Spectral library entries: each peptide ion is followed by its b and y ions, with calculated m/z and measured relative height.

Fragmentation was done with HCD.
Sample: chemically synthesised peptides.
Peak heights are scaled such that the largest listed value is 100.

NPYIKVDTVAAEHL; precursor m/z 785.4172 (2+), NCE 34
<peaks>
132.1019/22 y1
212.1030/30 b2
269.1608/93 y2
375.1663/100 b3
398.2034/12 y3
428.2140/33 y8 2+
469.2405/18 y4
488.2504/25 b4
540.2776/18 y5
679.8694/7 y12 2+
740.3937/9 y7
855.4207/17 y8
954.4891/24 y9
1082.5841/30 y10
1195.6681/12 y11
</peaks>

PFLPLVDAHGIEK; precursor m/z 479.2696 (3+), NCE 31
<peaks>
147.1128/11 y1
245.1284/78 b2
276.1554/5 y2
292.1635/7 y5 2+
327.6821/13 y6 2+
358.2125/27 b3
385.1956/3 y7 2+
389.2395/1 y3
434.7298/7 y8 2+
446.2609/16 y4
455.2653/10 b4
491.2718/8 y9 2+
524.2847/3 b10 2+
539.7982/100 y10 2+
568.3494/14 b5
583.3198/13 y5
596.3402/23 y11 2+
645.3481/1 b12 2+
654.3569/13 y6
669.8745/2 y12 2+
769.3839/32 y7
782.4447/2 b7
868.4523/33 y8
981.5364/17 y9
1078.5891/12 y10
</peaks>

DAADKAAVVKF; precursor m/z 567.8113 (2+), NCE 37
<peaks>
166.0863/22 y1
187.0713/96 b2
258.1085/25 b3
294.1812/100 y2
373.1354/25 b4
393.2496/12 y3
485.2718/34 b10 2+
501.2303/20 b5
510.2979/4 y10 2+
563.3552/9 y5
572.2675/56 b6
634.3923/13 y6
643.3046/90 b7
742.3730/75 b8
762.4872/7 y7
841.4414/14 b9
877.5142/10 y8
948.5513/10 y9
</peaks>

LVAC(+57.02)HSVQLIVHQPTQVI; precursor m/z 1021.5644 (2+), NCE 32
<peaks>
132.1019/35 y1
213.1598/47 b2
284.1969/26 b3
557.3293/89 y5
581.2864/29 b5
668.3185/49 b6
743.4034/28 b13 2+
767.3868/53 b7
822.4468/39 y7
895.4454/61 b8
906.4829/34 b16 2+
1008.5295/91 b9
1121.6135/100 b10
1220.6820/81 b11
1485.7994/30 b13
</peaks>

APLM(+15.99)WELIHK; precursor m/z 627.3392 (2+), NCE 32
<peaks>
147.1128/31 y1
169.0972/69 b2
282.1812/26 b3
284.1717/89 y2
397.2558/18 y3
413.2345/1 y6 2+
429.2166/32 b4
486.7522/11 y7 2+
510.3398/20 y4
543.2943/15 y8 2+
554.2864/7 b9 2+
591.8206/100 y9 2+
615.2960/6 b5
639.3824/24 y5
744.3385/12 b6
825.4617/60 y6
857.4226/20 b7
970.5067/17 b8
972.4971/41 y7
1085.5812/25 y8
1107.5656/4 b9
1182.6340/2 y9
</peaks>

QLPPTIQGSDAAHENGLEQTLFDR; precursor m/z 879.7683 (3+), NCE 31
<peaks>
175.1190/26 y1
242.1499/11 b2
537.3031/8 b5
651.3461/9 y5
729.8522/9 y12 2+
779.4046/7 y6
800.8893/10 y14 2+
908.4472/10 y7
930.4296/17 y17 2+
1051.0009/10 y19 2+
1078.5527/17 y9
1101.5248/9 y20 2+
1150.0511/30 y21 2+
1192.5957/32 y10
1198.5775/100 y22 2+
1321.6383/10 y11
</peaks>

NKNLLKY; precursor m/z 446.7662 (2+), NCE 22
<peaks>
182.0812/46 y1
243.1452/22 b2
310.1761/58 y2
356.2292/24 b6 2+
357.1881/7 b3
389.7447/14 y6 2+
423.2602/12 y3
470.2722/17 b4
536.3442/9 y4
583.3562/100 b5
650.3872/64 y5
711.4512/39 b6
778.4822/4 y6
</peaks>

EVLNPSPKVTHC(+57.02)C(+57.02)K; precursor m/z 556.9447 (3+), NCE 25
<peaks>
229.1183/6 b2
342.2024/1 b3
456.2453/1 b4
515.2521/5 y8 2+
558.7681/4 y9 2+
607.2944/100 y10 2+
664.3159/40 y11 2+
720.8580/47 y12 2+
804.3491/2 y6
1029.4968/2 y8
</peaks>

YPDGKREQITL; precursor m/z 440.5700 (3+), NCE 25
<peaks>
132.1019/31 y1
233.1496/18 y2
261.1234/4 b2
376.1503/2 b3
423.7089/1 b7 2+
472.7798/9 y8 2+
487.7382/9 b8 2+
530.2933/26 y9 2+
544.2802/29 b9 2+
578.8196/100 y10 2+
594.8040/56 b10 2+
944.5524/1 y8
</peaks>

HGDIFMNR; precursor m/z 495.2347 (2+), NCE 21
<peaks>
175.1190/10 y1
195.0876/44 b2
289.1619/5 y2
310.1146/20 b3
420.2024/5 y3
423.1987/21 b4
567.2708/26 y4
570.2671/6 b5
680.3549/30 y5
701.3076/4 b6
795.3818/46 y6
815.3505/4 b7
852.4033/100 y7
</peaks>

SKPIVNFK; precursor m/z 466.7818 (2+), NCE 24
<peaks>
147.1128/4 y1
216.1343/40 b2
254.1499/1 y4 2+
294.1812/1 y2
359.2183/24 y6 2+
408.2242/3 y3
423.2658/2 y7 2+
507.2926/4 y4
525.3395/1 b5
620.3766/2 y5
639.3824/1 b6
717.4294/100 y6
786.4509/1 b7
</peaks>

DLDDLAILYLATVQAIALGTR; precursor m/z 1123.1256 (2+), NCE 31
<peaks>
175.1190/7 y1
229.1183/10 b2
333.1881/22 y3
344.1452/16 b3
446.2722/15 y4
517.3093/35 y5
572.2562/20 b5
630.3933/11 y6
643.2933/32 b6
701.4304/22 y7
756.3774/33 b7
829.4890/42 y8
928.5574/36 y9
1029.6051/53 y10
1032.5248/16 b9
1100.6422/94 y11
1213.7263/63 y12
1376.7897/100 y13
1489.8737/66 y14
1673.9949/11 y16
</peaks>

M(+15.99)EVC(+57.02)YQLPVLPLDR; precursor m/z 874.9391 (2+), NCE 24
<peaks>
175.1190/5 y1
277.0853/15 b2
290.1459/3 y2
376.1537/30 b3
403.2299/2 y3
500.2827/60 y4
536.1843/8 b4
613.3668/14 y5
699.2477/6 b5
712.4352/2 y6
736.9001/2 y12 2+
809.4880/100 y7
827.3062/13 b6
922.5720/23 y8
940.3903/29 b7
1050.6306/14 y9
1136.5115/4 b9
1213.6940/12 y10
1249.5956/9 b10
1373.7246/18 y11
1472.7930/5 y12
</peaks>